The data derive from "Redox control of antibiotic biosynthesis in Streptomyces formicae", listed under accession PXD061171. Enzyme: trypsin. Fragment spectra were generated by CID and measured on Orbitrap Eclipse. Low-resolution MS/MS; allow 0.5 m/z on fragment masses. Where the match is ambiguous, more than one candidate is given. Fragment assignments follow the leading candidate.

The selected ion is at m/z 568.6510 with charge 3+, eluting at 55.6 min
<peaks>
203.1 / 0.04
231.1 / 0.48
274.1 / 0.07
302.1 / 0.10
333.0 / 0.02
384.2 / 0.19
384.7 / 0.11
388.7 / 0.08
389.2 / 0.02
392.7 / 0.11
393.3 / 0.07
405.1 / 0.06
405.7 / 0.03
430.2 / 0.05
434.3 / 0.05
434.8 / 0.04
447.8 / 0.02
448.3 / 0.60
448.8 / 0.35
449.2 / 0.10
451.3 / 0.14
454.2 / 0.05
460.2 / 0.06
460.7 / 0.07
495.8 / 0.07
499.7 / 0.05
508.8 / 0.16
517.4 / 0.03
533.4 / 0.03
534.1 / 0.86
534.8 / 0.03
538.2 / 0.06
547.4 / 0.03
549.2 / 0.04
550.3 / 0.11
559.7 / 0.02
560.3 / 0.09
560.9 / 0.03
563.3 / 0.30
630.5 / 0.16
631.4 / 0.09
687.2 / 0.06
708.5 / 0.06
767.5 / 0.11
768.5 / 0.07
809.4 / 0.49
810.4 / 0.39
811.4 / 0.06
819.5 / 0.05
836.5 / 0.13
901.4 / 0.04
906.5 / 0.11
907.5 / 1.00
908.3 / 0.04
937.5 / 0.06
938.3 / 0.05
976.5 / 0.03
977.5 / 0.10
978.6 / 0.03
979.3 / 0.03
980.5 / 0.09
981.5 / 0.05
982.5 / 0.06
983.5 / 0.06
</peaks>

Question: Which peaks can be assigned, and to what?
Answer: 549.2 is y5, 809.4 is y7, 937.5 is y8, 517.4 is b2, 630.5 is b3, 767.5 is b4, 384.2 is b4++, 448.3 is b5++, 631.4 is b3 13C, 768.5 is b4 13C

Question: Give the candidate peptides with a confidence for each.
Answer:
  (tmtpro)-VLIHQPYSETGR	secure, 99%

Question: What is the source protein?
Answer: ATP-dependent Clp protease proteolytic subunit (clpP, A0A291Q7T0), residues 152 to 163.